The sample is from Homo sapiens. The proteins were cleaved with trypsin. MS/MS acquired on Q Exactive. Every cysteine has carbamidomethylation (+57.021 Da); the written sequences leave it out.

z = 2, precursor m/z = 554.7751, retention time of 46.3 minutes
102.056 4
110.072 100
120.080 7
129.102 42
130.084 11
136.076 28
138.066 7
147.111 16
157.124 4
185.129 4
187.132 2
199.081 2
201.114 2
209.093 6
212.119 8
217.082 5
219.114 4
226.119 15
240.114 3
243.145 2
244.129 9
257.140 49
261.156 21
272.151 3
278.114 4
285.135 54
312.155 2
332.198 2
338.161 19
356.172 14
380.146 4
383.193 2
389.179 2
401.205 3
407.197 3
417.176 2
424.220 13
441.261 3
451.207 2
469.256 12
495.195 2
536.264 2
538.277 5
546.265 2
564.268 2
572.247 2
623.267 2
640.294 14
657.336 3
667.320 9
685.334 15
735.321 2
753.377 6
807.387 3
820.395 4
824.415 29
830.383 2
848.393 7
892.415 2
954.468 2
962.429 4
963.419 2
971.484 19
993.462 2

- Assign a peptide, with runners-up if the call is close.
  HFAISEYNK
How sure: 99%

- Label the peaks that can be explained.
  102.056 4 immonium E
110.072 100 immonium H
120.080 7 immonium F
129.102 42 y1-H2O
130.084 11 y1-NH3
136.076 28 immonium Y
138.066 7 unassigned
147.111 16 y1
157.124 4 unassigned
185.129 4 internal AI
187.132 2 unassigned
199.081 2 unassigned
201.114 2 unassigned
209.093 6 unassigned
212.119 8 unassigned
217.082 5 internal SE
219.114 4 internal FA
226.119 15 unassigned
240.114 3 unassigned
243.145 2 y2-H2O
244.129 9 y2-NH3
257.140 49 a2
261.156 21 y2
272.151 3 unassigned
278.114 4 internal YN
285.135 54 b2
312.155 2 unassigned
332.198 2 internal FAI
338.161 19 b3-H2O
356.172 14 b3
380.146 4 internal SEY
383.193 2 unassigned
389.179 2 unassigned
401.205 3 internal AISE
407.197 3 y3-NH3
417.176 2 unassigned
424.220 13 y3
441.261 3 a4
451.207 2 unassigned
469.256 12 b4
495.195 2 unassigned
536.264 2 unassigned
538.277 5 b5-H2O
546.265 2 prec-NH3(2+)
564.268 2 unassigned
572.247 2 unassigned
623.267 2 y5-NH3
640.294 14 y5
657.336 3 a6
667.320 9 b6-H2O
685.334 15 b6
735.321 2 unassigned
753.377 6 y6
807.387 3 y7-NH3
820.395 4 a7
824.415 29 y7
830.383 2 b7-H2O
848.393 7 b7
892.415 2 unassigned
954.468 2 unassigned
962.429 4 b8
963.419 2 unassigned
971.484 19 y8
993.462 2 unassigned